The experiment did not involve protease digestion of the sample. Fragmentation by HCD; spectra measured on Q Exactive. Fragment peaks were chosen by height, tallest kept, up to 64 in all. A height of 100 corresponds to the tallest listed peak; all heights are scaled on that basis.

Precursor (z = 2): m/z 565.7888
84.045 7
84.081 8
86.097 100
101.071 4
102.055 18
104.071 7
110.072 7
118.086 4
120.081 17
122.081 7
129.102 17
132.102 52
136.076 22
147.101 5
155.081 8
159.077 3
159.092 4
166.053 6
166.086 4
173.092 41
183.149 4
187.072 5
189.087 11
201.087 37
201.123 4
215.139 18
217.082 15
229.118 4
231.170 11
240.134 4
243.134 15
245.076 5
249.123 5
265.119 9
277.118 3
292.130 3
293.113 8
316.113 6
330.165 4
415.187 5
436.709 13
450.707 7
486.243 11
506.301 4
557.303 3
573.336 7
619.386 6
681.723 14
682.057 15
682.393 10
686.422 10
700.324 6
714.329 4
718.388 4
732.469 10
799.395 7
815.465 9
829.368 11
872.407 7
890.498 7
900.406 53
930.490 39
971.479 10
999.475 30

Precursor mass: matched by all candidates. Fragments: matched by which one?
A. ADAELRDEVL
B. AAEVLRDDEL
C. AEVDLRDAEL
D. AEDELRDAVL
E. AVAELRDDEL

D fits best.

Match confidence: confident
Labelled peaks:
132.102	y1
231.170	y2
573.336	y5
686.422	y6
815.465	y7
930.490	y8
201.087	b2
316.113	b3
829.368	b7
415.187	b7(2+)
900.406	b8
450.707	b8(2+)
999.475	b9
173.092	a2
872.407	a8
971.479	a9
159.077	internal-DA-28
187.072	internal-DA
215.139	internal-EL-28
217.082	internal-ED-28
243.134	internal-EL
245.076	internal-ED
84.045	imm E-18
86.097	imm L/I
102.055	imm E